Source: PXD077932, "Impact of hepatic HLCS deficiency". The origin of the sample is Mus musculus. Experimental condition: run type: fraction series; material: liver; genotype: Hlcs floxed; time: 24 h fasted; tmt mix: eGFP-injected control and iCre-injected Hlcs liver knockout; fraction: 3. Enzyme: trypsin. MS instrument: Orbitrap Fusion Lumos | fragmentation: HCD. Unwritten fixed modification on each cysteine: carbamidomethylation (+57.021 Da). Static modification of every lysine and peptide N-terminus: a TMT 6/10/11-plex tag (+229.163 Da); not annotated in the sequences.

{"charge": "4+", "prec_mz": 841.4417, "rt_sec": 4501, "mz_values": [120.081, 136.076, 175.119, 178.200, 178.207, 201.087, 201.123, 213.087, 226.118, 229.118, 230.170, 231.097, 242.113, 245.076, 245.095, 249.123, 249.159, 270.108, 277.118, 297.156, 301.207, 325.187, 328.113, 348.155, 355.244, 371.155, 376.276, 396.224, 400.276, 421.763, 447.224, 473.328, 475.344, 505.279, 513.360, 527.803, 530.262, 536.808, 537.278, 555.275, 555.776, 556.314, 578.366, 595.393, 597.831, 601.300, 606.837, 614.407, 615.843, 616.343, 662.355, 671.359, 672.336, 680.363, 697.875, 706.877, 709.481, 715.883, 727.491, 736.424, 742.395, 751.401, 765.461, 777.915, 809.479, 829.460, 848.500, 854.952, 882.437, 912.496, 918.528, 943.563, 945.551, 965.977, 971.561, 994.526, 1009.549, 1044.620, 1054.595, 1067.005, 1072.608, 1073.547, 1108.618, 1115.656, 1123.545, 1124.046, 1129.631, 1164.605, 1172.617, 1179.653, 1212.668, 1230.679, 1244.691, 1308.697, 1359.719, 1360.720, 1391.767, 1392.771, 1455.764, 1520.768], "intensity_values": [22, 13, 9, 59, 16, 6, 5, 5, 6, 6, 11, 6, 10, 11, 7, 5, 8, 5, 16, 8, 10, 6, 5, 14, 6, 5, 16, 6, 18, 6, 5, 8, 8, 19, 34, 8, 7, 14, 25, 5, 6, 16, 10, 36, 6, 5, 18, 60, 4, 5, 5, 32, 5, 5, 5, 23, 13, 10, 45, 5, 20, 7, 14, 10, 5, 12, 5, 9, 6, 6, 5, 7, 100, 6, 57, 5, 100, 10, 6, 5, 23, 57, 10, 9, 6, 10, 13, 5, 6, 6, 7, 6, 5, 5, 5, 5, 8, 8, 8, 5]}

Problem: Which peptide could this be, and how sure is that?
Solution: AVLTIDETGTEAAAATVFEAVPM[+15.9949]SM[+15.9949]PPILR (near certain, 99%)

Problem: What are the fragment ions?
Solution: 120.081 immonium F, 175.119 y1, 230.170 intact tag, 301.207 b1, 348.155 int. FEA, 400.276 b2, 447.224 int. VFEA, 505.279 y9-CH4SO 2+, 513.360 b3, 537.278 y9 2+, 578.366 y5-NH3, 595.393 y5, 614.407 b4, 709.481 b5-H2O, 727.491 b5, 765.461 y7-CH4SO, 829.460 y7, 912.496 y8-CH4SO, 943.563 a7, 971.561 b7, 1009.549 y9-CH4SO, 1044.620 a8, 1054.595 b8-H2O, 1072.608 b8, 1073.547 y9, 1108.618 y10-CH4SO, 1129.631 b9, 1172.617 y10, 1179.653 y11-CH4SO, 1212.668 b10-H2O, 1230.679 b10, 1308.697 y12-CH4SO, 1359.719 b11, 1360.720 b11 iso1, 1455.764 y13-CH4SO